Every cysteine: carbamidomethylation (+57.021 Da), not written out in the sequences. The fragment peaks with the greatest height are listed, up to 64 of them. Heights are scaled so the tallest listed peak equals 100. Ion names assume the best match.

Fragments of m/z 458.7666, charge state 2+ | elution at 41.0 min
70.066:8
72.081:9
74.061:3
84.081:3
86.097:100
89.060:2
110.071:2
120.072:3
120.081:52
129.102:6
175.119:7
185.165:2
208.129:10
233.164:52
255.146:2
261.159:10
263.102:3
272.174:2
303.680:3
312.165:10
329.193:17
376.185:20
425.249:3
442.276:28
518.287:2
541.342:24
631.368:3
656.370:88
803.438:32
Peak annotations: {"y1 +R": 175.12, "y2 +P": 272.17, "y3 +G": 329.19, "y4 +L": 442.28, "y5 +V": 541.34, "y6 +D": 656.37, "y7 +F": 803.44, "b2 +LF": 261.16, "b3 +D": 376.19, "y2-NH3": 255.15, "y3-NH3": 312.17, "y4-NH3": 425.25, "a2": 233.16, "int(FD)": 263.10, "Imm-P": 70.07, "Imm-V": 72.08, "Imm-L/I": 86.10, "Imm-F": 120.08}
Putative peptide: LFDVLGPR
Confidence: almost certain, 99%
Modified residues: none
Monoisotopic mass: 915.5178 Da
Error: +0.9 ppm
Cleavages seen: 7 of 7
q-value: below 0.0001
Residues the ladder does not order: none

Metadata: The sample is from Burkholderia sp. H5.7(2011). Sample details: strain: SRS-46; genome: SAMN08567954; material: cells; treatment: untreated (no uranium); dose: 0 µM uranium; time: 1 day; medium: 4 M medium with 0.04% yeast extract. Proteins were subjected to digestion with trypsin. Spectra from Q Exactive.